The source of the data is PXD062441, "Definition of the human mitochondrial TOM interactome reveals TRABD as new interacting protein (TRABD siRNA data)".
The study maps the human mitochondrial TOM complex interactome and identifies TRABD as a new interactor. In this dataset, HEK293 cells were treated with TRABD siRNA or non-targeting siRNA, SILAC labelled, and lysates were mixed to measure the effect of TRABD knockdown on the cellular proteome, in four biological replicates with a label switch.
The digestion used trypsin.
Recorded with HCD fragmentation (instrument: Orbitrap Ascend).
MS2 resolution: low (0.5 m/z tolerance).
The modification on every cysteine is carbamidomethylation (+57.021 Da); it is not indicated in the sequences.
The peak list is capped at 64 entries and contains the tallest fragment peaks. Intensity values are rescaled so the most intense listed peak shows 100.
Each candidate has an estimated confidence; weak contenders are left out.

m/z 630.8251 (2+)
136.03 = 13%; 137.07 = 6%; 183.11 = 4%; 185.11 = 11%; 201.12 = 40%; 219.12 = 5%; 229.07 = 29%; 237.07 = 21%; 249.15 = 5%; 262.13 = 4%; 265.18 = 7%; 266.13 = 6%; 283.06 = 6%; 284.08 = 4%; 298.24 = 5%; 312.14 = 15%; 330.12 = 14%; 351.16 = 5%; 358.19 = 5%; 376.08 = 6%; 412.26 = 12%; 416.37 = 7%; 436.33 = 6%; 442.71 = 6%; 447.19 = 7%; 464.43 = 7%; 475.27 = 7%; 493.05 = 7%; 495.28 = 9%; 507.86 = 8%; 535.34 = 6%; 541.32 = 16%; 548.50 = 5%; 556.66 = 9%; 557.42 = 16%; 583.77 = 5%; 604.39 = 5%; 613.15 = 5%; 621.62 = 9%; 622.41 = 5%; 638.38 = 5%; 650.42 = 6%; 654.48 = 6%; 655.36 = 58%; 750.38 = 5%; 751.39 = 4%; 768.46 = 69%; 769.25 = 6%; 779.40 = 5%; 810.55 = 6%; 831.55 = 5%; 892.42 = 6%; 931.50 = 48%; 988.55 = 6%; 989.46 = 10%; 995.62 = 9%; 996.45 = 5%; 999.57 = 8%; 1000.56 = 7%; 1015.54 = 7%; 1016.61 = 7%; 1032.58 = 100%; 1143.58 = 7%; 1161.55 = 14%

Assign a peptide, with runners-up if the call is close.
VETYLNENLR(+10)
How sure: 99%

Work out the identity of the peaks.
y1 +R(+10) = 185.11, y2 +L = 298.24, y3 +N = 412.26, y4 +E = 541.32, y5 +N = 655.36, y6 +L = 768.46, y7 +Y = 931.50, y8 +T = 1032.58, y9 +E = 1161.55, b2 +VE = 229.07, b3 +T = 330.12, y5-17 = 638.38, y6-18 = 750.38, y8-17 = 1015.54, y8-18(2+) = 507.86, y9-18 = 1143.58, b3-18 = 312.14, b4-18 = 475.27, b7-18 = 831.55, a2 = 201.12, parent-18(2+) = 621.62, immonium Y = 136.03

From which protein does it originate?
Structural maintenance of chromosomes protein 3 (SMC3, Q9UQE7), residues 828 to 837.

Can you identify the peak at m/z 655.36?
The peak at m/z 655.36 is the ion y5, which here means the last 5 residues (NENLR), charge 1+.

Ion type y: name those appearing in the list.
y1, y2, y3, y4, y5, y6, y7, y8 and y9.

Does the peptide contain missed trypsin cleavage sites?
None were missed.